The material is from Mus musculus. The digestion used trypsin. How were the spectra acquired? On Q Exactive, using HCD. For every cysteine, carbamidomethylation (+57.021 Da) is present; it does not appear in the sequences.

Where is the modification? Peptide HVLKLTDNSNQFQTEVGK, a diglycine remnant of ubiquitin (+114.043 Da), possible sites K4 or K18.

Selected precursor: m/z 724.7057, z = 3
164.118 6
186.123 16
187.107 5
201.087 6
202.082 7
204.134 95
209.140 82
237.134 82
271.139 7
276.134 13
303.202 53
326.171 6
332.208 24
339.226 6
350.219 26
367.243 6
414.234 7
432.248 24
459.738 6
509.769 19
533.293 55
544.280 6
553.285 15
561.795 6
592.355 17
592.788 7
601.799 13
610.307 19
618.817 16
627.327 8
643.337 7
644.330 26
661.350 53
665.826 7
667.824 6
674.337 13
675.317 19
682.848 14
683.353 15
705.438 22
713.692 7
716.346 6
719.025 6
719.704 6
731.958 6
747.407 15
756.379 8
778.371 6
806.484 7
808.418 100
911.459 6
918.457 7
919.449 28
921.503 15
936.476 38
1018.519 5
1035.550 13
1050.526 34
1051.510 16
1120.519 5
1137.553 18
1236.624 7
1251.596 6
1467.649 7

Modification site K4, peptide HVLK[+114.0429]LTDNSNQFQTEVGK. The evidence from y2 at 204.134, y5 at 533.293 and y7 at 808.418 fits K4 and not K18.

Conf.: 99%
Peak labels: y7 at 808.418, y2 at 204.134, a2 at 209.140, b2 at 237.134, y5 at 533.293, y3 at 303.202, y6 at 661.350, y8 at 936.476, y9 at 1050.526, y8-NH3 at 919.449, y6-NH3 at 644.330, b3 at 350.219, y4 at 432.248, b3-H2O at 332.208, b5 at 705.438, b10-NH3++ at 610.307, b8-NH3++ at 509.769, y10 at 1137.553, b4 at 592.355, y2-H2O at 186.123, b10++ at 618.817, b7 at 921.503, b9-NH3++ at 553.285, b11++ isotope at 683.353, b11++ at 682.848, int. QF at 276.134, b8 at 1035.550, b11-NH3++ at 674.337, b12++ at 756.379, int. NS at 202.082, y4-H2O at 414.234, b6 at 806.484, y13 at 1467.649, b10 at 1236.624, y6-H2O at 643.337, y8-H2O at 918.457, y8-H2O++ at 459.738, b9++ at 561.795, parent-NH3+++ at 719.025, y11 at 1251.596, y2-NH3 at 187.107, b8-NH3 at 1018.519, y10-NH3 at 1120.519